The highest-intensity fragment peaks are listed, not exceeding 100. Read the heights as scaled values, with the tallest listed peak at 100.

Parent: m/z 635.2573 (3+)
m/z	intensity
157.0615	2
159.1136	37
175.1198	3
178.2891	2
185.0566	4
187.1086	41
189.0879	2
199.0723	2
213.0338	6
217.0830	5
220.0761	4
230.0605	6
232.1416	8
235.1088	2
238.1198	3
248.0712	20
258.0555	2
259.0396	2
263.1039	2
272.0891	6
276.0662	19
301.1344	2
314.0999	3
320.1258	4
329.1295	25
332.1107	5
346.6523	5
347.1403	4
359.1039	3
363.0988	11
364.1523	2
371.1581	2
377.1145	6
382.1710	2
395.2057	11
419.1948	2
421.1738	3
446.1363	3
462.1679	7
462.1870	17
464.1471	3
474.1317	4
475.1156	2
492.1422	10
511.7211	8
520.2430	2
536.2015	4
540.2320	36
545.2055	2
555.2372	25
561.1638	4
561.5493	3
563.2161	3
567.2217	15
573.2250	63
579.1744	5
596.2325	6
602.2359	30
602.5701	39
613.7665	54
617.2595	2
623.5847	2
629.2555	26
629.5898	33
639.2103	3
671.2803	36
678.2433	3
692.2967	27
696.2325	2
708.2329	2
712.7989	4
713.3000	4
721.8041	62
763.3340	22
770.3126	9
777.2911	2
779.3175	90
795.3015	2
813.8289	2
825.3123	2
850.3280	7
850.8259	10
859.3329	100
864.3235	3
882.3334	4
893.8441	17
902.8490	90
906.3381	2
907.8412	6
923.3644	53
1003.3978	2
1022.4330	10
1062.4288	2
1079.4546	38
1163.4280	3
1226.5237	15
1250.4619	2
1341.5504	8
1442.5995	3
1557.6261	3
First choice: VSC(cam)DTDFGVC(cam)AHC(cam)YGR
Confidence in the match: 99%
Modified residues: carbamidomethylation on C3, carbamidomethylation on C10 and carbamidomethylation on C13
Molecular formula: C77H114N24O27S3
Matched intensity: 92%
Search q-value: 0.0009
From protein: DNA-directed RNA polymerase subunit beta' (rpoC, P0A8T8)
Residues: 886-901
Specificity: one end was not made by the enzyme
Peak identities: y1 = 175.1198, y2 = 232.1416, y3 = 395.2057, y4 = 555.2372, y5 = 692.2967, y5++ = 346.6523, y6 = 763.3340, y6++ = 382.1710, y7 = 923.3644, y7++ = 462.1870, y8 = 1022.4330, y8++ = 511.7211, y9 = 1079.4546, y9++ = 540.2320, y10 = 1226.5237, y10++ = 613.7665, y11 = 1341.5504, y11++ = 671.2803, y12 = 1442.5995, y12++ = 721.8041, y13 = 1557.6261, y13++ = 779.3175, y14++ = 859.3329, y14+++ = 573.2250, y15++ = 902.8490, y15+++ = 602.2359, b2 = 187.1086, b3 = 347.1403, b4 = 462.1679, b5 = 563.2161, b6 = 678.2433, b7 = 825.3123, b8 = 882.3334, y7-NH3 = 906.3381, y9-NH3 = 1062.4288, y12-H2O++ = 712.7989, y13-H2O++ = 770.3126, y14-H2O++ = 850.3280, y14-NH3++ = 850.8259, y15-H2O++ = 893.8441, b3-H2O = 329.1295, b5-H2O = 545.2055, b8-H2O = 864.3235, a2 = 159.1136, precursor-H2O+++ = 629.2555, int. DT-CO = 189.0879, int. DT-H2O = 199.0723, int. DT = 217.0830, int. SC(cam)-CO = 220.0761, int. SC(cam)-H2O = 230.0605, int. DF-CO = 235.1088, int. SC(cam) = 248.0712, int. DF = 263.1039, int. C(cam)D = 276.0662, int. DTD-H2O = 314.0999, int. DFG = 320.1258, int. DTD = 332.1107, int. C(cam)DT-H2O = 359.1039, int. SC(cam)D = 363.0988, int. TDF = 364.1523, int. C(cam)DT = 377.1145, int. DFGV = 419.1948, int. TDFG = 421.1738, int. SC(cam)DT = 464.1471, int. C(cam)DTD = 492.1422, y15+++ M+1 = 602.5701, precursor-H2O+++ M+1 = 629.5898, y12-H2O++ M+1 = 713.3000

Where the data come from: Species of origin: Escherichia coli. Conditions of this sample: fraction: peptide SEC fraction 11. Digestion enzyme: trypsin. Which instrument and fragmentation? Orbitrap Fusion Lumos and HCD.